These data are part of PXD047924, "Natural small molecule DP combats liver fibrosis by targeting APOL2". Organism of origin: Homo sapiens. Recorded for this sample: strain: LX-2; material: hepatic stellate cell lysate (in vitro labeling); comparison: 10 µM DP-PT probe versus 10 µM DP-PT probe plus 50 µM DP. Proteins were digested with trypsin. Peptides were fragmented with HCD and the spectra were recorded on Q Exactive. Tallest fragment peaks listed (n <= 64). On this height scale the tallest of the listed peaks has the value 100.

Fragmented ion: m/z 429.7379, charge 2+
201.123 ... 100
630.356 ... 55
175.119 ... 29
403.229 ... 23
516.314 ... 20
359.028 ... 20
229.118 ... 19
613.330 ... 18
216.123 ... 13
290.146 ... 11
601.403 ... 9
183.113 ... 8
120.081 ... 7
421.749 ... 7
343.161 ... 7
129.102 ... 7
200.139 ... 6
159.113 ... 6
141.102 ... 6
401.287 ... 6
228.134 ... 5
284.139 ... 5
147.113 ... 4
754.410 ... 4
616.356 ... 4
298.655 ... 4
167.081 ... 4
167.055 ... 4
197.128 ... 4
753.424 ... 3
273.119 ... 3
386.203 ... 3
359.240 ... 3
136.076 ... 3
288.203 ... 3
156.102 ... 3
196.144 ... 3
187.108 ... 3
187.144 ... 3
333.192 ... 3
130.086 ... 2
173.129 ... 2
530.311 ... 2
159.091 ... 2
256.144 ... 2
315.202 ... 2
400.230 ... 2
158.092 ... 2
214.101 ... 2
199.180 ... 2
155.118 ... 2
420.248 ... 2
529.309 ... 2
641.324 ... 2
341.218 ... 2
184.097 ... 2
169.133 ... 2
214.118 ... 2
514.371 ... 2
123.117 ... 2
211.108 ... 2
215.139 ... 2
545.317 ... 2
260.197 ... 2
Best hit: DLNLLDR
Reliability: 99%
Molecular formula: C36H63N11O13
Bonds covered: 5 of 6
From protein: Lanosterol 14-alpha demethylase (CYP51A1, Q16850)
Position in protein: 365-371
Taxon: Homo sapiens
Precursor neutral mass: 857.461 Da
Stretches of unproven order: D1-L2
Explained peaks:
201.123 ... 100 [a2+]
630.356 ... 55 [y5+]
175.119 ... 29 [y1+]
403.229 ... 23 [y3+]
516.314 ... 20 [y4+]
359.028 ... 20 [n/a]
229.118 ... 19 [b2+]
613.330 ... 18 [y5-NH3+]
216.123 ... 13 [n/a]
290.146 ... 11 [y2+]
601.403 ... 9 [n/a]
183.113 ... 8 [n/a]
120.081 ... 7 [n/a]
421.749 ... 7 [n/a]
343.161 ... 7 [b3+]
129.102 ... 7 [n/a]
200.139 ... 6 [int. LN-CO]
159.113 ... 6 [n/a]
141.102 ... 6 [n/a]
401.287 ... 6 [n/a]
228.134 ... 5 [int. LN]
284.139 ... 5 [n/a]
147.113 ... 4 [n/a]
754.410 ... 4 [n/a]
616.356 ... 4 [n/a]
298.655 ... 4 [n/a]
167.081 ... 4 [n/a]
167.055 ... 4 [n/a]
197.128 ... 4 [n/a]
753.424 ... 3 [n/a]
273.119 ... 3 [y2-NH3+]
386.203 ... 3 [y3-NH3+]
359.240 ... 3 [n/a]
136.076 ... 3 [n/a]
288.203 ... 3 [n/a]
156.102 ... 3 [n/a]
196.144 ... 3 [n/a]
187.108 ... 3 [n/a]
187.144 ... 3 [n/a]
333.192 ... 3 [n/a]
130.086 ... 2 [n/a]
173.129 ... 2 [n/a]
530.311 ... 2 [n/a]
159.091 ... 2 [n/a]
256.144 ... 2 [n/a]
315.202 ... 2 [n/a]
400.230 ... 2 [n/a]
158.092 ... 2 [y1-NH3+]
214.101 ... 2 [n/a]
199.180 ... 2 [n/a]
155.118 ... 2 [n/a]
420.248 ... 2 [n/a]
529.309 ... 2 [n/a]
641.324 ... 2 [n/a]
341.218 ... 2 [int. LNL]
184.097 ... 2 [n/a]
169.133 ... 2 [n/a]
214.118 ... 2 [n/a]
514.371 ... 2 [n/a]
123.117 ... 2 [n/a]
211.108 ... 2 [b2-H2O+]
215.139 ... 2 [n/a]
545.317 ... 2 [n/a]
260.197 ... 2 [n/a]